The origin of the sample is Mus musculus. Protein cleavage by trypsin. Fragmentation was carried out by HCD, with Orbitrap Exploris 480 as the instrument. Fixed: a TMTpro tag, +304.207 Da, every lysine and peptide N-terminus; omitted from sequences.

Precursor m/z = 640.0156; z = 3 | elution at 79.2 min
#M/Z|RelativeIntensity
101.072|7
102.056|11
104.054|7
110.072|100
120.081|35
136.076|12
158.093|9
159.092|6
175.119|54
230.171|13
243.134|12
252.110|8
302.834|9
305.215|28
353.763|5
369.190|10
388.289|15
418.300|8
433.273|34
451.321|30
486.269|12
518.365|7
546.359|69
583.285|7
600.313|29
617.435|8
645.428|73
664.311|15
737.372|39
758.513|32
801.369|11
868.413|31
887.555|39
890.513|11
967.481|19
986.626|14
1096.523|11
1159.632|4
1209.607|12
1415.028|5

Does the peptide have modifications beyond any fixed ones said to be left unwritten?
Yes, the peptide is modified: oxidation on M11.

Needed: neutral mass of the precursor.
Result 1917.025 Da; calc: (m/z − 1.00728) × 3.

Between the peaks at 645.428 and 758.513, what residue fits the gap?
The peaks are 113.085 apart, matching leucine or isoleucine (L/I) with residue mass 113.084.

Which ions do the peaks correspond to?
175.119 (y1 +R), 664.311 (y5), 801.369 (y6 +H), 433.273 (b1 +Q), 546.359 (b2 +L), 645.428 (b3 +V), 758.513 (b4 +L), 887.555 (b5 +E), 986.626 (b6 +V), 158.093 (y1-NH3), 486.269 (y4-CH4SO), 600.313 (y5-CH4SO), 737.372 (y6-CH4SO), 868.413 (y7-CH4SO), 967.481 (y8-CH4SO), 1096.523 (y9-CH4SO), 1209.607 (y10-CH4SO), 518.365 (a2), 617.435 (a3), 243.134 (int(LE)), 252.110 (int(HN)), 101.072 (immonium Q), 102.056 (immonium E), 104.054 (immonium M), 110.072 (immonium H), 305.215 (whole tag)

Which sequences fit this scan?
QLVLEVMHNLM(ox)DR (prob. 99%)

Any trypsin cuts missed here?
Missed sites: 0.

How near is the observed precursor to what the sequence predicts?
By calculation the m/z is 640.0118, which means an error of +5.9 ppm.